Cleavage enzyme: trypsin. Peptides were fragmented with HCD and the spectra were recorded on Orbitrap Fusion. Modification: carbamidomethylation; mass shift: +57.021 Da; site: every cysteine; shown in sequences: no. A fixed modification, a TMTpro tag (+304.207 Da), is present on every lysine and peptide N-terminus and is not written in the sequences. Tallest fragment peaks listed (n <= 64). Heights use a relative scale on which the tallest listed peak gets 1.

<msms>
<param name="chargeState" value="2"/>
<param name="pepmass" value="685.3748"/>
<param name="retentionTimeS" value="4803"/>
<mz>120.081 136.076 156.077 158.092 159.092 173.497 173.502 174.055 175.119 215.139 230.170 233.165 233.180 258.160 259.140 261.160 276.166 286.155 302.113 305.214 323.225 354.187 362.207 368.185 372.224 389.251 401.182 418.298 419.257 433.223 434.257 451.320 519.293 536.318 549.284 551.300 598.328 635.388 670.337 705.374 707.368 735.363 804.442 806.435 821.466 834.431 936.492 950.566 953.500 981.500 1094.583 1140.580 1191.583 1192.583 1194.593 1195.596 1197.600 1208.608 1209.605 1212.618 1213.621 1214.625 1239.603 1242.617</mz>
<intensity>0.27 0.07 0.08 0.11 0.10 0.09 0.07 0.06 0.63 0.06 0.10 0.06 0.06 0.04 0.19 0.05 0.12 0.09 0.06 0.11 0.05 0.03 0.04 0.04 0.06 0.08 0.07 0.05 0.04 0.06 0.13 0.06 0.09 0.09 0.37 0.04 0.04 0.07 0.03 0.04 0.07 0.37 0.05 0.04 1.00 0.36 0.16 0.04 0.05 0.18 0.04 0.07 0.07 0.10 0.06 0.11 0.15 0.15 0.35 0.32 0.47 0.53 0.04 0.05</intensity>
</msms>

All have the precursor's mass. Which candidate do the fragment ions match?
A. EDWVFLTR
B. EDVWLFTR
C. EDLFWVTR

Choice A, EDWVFLTR. Matched b and y ions per candidate: 13 for A, 9 for B and 7 for C.

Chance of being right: 0.99
Interpreted peaks:
120.081	Imm-F
158.092	y1-NH3+
159.092	Imm-W
175.119	y1+
215.139	internal LT
233.165	internal FL-CO
258.160	internal WV-CO
259.140	y2-NH3+
261.160	internal FL
276.166	y2+
286.155	internal WV
302.113	internal DW
305.214	cleaved tag
362.207	internal FLT
372.224	y3-NH3+
389.251	y3+
401.182	internal DWV
433.223	internal WVF
434.257	b1+
519.293	y4-NH3+
536.318	y4+
549.284	b2+
635.388	y5+
707.368	a3+
735.363	b3+
804.442	y6-NH3+
806.435	a4+
821.466	y6+
834.431	b4+
936.492	y7+
953.500	a5+
981.500	b5+
1094.583	b6+